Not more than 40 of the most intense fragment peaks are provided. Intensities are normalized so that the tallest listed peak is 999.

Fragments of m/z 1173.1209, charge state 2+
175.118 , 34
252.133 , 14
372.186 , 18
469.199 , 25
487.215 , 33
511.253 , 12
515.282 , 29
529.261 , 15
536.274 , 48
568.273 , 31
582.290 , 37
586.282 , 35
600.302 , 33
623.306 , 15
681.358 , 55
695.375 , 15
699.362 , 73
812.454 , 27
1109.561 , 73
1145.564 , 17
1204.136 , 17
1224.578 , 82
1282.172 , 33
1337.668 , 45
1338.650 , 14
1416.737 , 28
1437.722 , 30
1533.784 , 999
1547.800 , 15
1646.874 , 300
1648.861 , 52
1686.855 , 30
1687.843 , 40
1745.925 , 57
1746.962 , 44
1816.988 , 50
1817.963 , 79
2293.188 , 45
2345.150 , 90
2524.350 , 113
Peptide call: LDGGSVAVLPVIDSTNQYLLDR [good, 90%]
Modifications: none | Calculated monoisotopic mass: 2344.2274 Da | Error: -0.1 ppm | Matched intensity: 69% | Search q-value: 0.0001 | Organism: Escherichia coli | Precursor neutral mass: 2344.227 Da | Specificity: one end was not made by the enzyme
Peaks accounted for:
175.12 → y1
511.25 → b6-H2O
529.26 → b6
582.29 → b7-H2O
600.30 → b7
681.36 → b8-H2O
699.36 → b8
812.45 → b9
1109.56 → y9
1224.58 → y10
1337.67 → y11
1533.78 → y13
1646.87 → y14
1648.86 → b17-H2O
1745.93 → y15
1816.99 → y16

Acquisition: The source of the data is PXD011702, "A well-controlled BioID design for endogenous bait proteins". Species: Homo sapiens. Conditions of this sample: strain: HCT116; material: cells; treatment: doxorubicin and biotin; dose: doxorubicin 1 µM; biotin 50 µM; time: 24 h; medium: McCoy's 5A with dialyzed FBS; extract: streptavidin enrichment of biotinylated proteins. The digestion used trypsin. What were the spectra measured on? Q Exactive. Fragments with a clear isotope pattern were recalculated as singly charged ions.